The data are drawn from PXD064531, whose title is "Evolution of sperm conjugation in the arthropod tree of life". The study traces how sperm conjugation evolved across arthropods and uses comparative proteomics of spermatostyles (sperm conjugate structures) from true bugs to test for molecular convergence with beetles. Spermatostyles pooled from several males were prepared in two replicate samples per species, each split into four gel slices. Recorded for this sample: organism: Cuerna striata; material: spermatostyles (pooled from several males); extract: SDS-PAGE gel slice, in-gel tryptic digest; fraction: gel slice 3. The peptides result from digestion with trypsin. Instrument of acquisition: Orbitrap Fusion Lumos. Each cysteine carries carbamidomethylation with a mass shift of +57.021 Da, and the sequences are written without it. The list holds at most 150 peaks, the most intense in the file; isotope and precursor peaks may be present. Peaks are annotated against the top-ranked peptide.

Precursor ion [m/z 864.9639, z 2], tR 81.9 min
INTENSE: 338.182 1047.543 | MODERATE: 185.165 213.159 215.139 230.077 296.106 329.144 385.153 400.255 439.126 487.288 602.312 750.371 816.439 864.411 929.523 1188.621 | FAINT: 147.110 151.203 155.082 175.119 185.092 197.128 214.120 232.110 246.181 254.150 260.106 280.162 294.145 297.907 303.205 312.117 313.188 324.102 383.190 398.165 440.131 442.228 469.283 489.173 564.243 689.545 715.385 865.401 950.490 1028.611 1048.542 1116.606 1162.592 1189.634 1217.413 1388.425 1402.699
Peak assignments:
147.11  y1
246.18  y2
303.21  y3
400.26  y4
487.29  y5
602.31  y6
715.39  y7
816.44  y8
929.52  y9
1028.61  y10
1188.62  y11
1402.70  y13
213.16  b2
442.23  b4
469.28  y5-H2O
750.37  y14-NH3^2+
185.17  a2
155.08  int. PG
185.09  int. SP
197.13  int. IT-H2O
214.12  int. VN
215.14  int. IT
230.08  int. ND
232.11  int. VC-CO
254.15  int. PGV
260.11  int. VC
329.14  int. VND
489.17  int. NDVC
1189.63  y11 13C
Best hit: IVNDVCVITLDSPGVK
Match probability: 0.99
Modified residues: only the fixed ones
Elemental formula: C75H129N19O25S
Calculated mass: 1727.9128 Da
Mass error: +0.3 ppm
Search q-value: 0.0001
Observed mass: 1727.913 Da